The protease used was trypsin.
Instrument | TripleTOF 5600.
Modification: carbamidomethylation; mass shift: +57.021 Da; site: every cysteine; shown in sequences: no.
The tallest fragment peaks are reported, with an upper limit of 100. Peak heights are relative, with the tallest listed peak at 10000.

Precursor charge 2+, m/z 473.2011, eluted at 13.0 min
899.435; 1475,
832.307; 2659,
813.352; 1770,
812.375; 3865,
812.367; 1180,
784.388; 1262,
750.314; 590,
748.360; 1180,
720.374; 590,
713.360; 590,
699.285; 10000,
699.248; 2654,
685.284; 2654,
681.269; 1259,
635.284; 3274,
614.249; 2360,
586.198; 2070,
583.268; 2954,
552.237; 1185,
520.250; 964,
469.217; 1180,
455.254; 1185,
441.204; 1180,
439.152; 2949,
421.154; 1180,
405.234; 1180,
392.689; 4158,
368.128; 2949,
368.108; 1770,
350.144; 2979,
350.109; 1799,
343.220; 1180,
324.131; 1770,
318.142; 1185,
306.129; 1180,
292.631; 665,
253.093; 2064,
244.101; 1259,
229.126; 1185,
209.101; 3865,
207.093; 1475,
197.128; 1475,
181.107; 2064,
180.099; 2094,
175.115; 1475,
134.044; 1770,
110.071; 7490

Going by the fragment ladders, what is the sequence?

Charge 2+ and m/z 473.2011 put the neutral mass of the precursor at 944.388 Da.

y-ion series, C-terminus onward, starting at 19.018 (water plus a proton):
y1 134.044: +115.026 = D
y 614.249: +480.205 = residues not identified by this step
y 685.284: +71.035 = A
y 832.307: +147.023 = M(+15.99)
What remains between the final y ion and the whole peptide (MH+)? 113.09 = L/I

b series (read from the N-terminus; start 1.007, a proton):
b 469.217: +468.210 = residues not identified by this step
b 699.285: +230.068 = possibly D + D
b 812.367: +113.082 = L/I
Gap between the last b ion and the whole peptide (MH+, less water): 115.02 = D

Between the cleavages of b 469.217 and y 614.249, by the precursor mass: 137.06 = H

Sequence with mass gaps: LM[+15.9949]AH<gap 230.068>LD. L stands for leucine or isoleucine, which have the same mass.

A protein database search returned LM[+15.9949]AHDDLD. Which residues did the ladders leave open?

Gap 230.068 -> DD (230.054)
The whole peptide comes to 944.391 Da, against 944.388 measured.

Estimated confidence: 0.99
Fragment ions: 110.07 = immonium H | 134.04 = y1 | 197.13 = b2-CH4SO | 292.63 = b5++ | 324.13 = internal-AHD | 350.14 = b6++ | 441.20 = precursor-CH4SO++ | 469.22 = b4 | 614.25 = y5 | 635.28 = b6-CH4SO | 681.27 = b6-H2O | 685.28 = y6 | 699.29 = b6 | 812.37 = b7 | 832.31 = y7